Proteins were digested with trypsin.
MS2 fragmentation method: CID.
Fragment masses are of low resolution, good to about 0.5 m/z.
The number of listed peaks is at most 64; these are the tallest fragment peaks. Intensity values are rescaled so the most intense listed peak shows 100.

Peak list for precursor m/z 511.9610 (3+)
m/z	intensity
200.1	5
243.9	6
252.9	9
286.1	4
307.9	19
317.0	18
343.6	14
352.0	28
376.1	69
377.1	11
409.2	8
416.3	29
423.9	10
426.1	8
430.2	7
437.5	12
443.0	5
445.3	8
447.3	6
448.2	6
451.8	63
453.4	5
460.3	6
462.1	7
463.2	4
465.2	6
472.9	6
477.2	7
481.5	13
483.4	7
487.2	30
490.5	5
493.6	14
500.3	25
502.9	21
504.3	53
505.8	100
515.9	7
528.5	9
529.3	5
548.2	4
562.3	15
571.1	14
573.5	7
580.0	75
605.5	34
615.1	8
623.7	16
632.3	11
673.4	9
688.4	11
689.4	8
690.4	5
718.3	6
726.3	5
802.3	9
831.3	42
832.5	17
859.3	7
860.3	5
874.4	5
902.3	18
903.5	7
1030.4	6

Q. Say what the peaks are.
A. prec-H2O+++ 505.8, b8++ 580.0, y1 376.1, b6++ 451.8, y2 504.3, b5 831.3, b3 605.5, y2-NH3 487.2, b5++ 416.3, b4++ or y4++ 352.0, y3++ 317.0, b6 902.3, y3 632.3, y1 iso1 377.1, y2++ 252.9, b6 iso1 903.5, b7++ 515.9, a2 430.2, b7 1030.4, y6++ 465.2

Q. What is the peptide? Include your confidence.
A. [TMT6plex]-LDFPEAQQK[TMT6plex] [confident]

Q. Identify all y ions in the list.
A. y1, y2, y3 and y6.